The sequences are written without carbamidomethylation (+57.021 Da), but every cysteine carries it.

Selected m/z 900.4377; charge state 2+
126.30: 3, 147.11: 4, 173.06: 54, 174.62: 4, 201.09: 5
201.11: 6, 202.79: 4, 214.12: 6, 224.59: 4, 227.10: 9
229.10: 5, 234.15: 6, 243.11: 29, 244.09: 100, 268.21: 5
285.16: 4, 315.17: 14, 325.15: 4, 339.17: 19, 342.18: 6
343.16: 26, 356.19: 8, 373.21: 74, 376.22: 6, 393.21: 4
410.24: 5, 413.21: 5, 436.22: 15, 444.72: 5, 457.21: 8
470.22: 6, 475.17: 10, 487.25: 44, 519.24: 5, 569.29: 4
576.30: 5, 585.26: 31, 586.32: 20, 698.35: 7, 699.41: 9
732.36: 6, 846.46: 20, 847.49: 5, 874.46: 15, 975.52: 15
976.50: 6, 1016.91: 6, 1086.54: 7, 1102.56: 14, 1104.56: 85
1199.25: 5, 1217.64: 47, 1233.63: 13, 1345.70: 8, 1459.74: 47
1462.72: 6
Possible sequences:
1. (-17.03)-QVQPMMDLAQVAEAASK [99%]
Theoretical neutral mass: 1798.8594 Da
Precursor mass error: +0.8 ppm
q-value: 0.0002
Source protein: Eukaryotic translation initiation factor 3 subunit F (LOC113506587, A0A7E5WWK3)
Order not fixed by the main ion series: Q1-Q3, D7-L8, A9-V11, A12-E13
Identified fragments:
m/z 147.11: y1
m/z 234.15: y2
m/z 376.22: y4
m/z 576.30: y6
m/z 874.46: y9
m/z 1102.56: y11
m/z 1233.63: y12
m/z 339.17: b3
m/z 436.22: b4
m/z 487.25: y5-18
m/z 393.21: y8-18(2+)

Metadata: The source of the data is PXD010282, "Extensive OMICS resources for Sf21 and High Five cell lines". The study's record names Spodoptera frugiperda and Trichoplusia ni. The peptides come from proteins digested with trypsin. Fragment m/z values are singly charged equivalents where a charge could be assigned, and as recorded otherwise.